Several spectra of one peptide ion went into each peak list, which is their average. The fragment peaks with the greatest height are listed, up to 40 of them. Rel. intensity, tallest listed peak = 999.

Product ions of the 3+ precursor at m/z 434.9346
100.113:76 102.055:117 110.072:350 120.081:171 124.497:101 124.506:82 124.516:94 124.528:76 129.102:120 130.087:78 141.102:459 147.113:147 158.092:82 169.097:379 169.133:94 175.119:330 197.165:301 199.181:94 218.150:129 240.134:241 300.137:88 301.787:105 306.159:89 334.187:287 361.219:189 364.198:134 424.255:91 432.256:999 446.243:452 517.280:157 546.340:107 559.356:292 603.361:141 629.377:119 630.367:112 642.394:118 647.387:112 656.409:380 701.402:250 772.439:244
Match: PVHVLTPI[Methyl]ASVR
Chance of being right: 0.99
Competing matches: nothing close
Mods: methylation on I8 | Chemical formula: C60H103N17O15 | Intensity explained: 42% | Bond coverage: 7 of 11 | Organism: Escherichia coli
Fragment matches: y4+ at 432.256, y6+ at 656.409, immonium H at 110.072, y1+ at 175.119, y5+ at 559.356, b3+ at 334.187, y3+ at 361.219, b6-H2O+ at 629.377, b6+ at 647.387, b5+ at 546.340, a2+ at 169.133, y1-NH3+ at 158.092

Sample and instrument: In terms of species, the sample is from Escherichia coli. These are HCD spectra.